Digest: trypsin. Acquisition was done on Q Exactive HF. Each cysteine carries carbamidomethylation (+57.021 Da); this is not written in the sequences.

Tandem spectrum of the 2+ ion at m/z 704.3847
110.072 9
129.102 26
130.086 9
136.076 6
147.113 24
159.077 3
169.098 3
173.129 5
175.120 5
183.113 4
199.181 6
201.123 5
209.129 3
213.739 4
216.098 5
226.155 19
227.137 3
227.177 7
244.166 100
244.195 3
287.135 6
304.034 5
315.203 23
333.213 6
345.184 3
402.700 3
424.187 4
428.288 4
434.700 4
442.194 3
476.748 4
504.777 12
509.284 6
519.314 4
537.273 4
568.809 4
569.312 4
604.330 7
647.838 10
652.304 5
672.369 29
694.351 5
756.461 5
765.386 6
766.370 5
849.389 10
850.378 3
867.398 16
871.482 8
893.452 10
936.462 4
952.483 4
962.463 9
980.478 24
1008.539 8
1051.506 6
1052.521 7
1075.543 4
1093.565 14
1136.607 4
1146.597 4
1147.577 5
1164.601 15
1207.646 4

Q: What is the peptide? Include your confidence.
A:
1) ISAGAHDNTLLAPK - 0.99

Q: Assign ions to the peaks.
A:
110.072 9 Imm-H
129.102 26 y1-H2O+
130.086 9 y1-NH3+
136.076 6 ?
147.113 24 y1+
159.077 3 int SA
169.098 3 int AP
173.129 5 a2+
175.120 5 ?
183.113 4 b2-H2O+
199.181 6 int LL-CO
201.123 5 b2+
209.129 3 ?
213.739 4 ?
216.098 5 int NT
226.155 19 y2-H2O+
227.137 3 y2-NH3+
227.177 7 int LL
244.166 100 y2+
244.195 3 ?
287.135 6 int SAGA
304.034 5 ?
315.203 23 y3+
333.213 6 ?
345.184 3 ?
402.700 3 ?
424.187 4 ?
428.288 4 y4+
434.700 4 ?
442.194 3 ?
476.748 4 ?
504.777 12 y9++
509.284 6 a6+
519.314 4 ?
537.273 4 b6+
568.809 4 y11++
569.312 4 y11++ M+1
604.330 7 y12++
647.838 10 y13++
652.304 5 b7+
672.369 29 ?
694.351 5 ?
756.461 5 y7+
765.386 6 ?
766.370 5 ?
849.389 10 b9-H2O+
850.378 3 b9-NH3+
867.398 16 b9+
871.482 8 y8+
893.452 10 ?
936.462 4 ?
952.483 4 a10+
962.463 9 b10-H2O+
980.478 24 b10+
1008.539 8 y9+
1051.506 6 ?
1052.521 7 ?
1075.543 4 b11-H2O+
1093.565 14 b11+
1136.607 4 y11+
1146.597 4 b12-H2O+
1147.577 5 b12-NH3+
1164.601 15 b12+
1207.646 4 y12+

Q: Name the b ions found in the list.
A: b2, b6, b7, b9, b10, b11 and b12.

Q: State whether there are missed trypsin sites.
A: Count: 0.

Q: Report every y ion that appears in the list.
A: y1, y2, y3, y4, y7, y8, y9, y11, y12 and y13.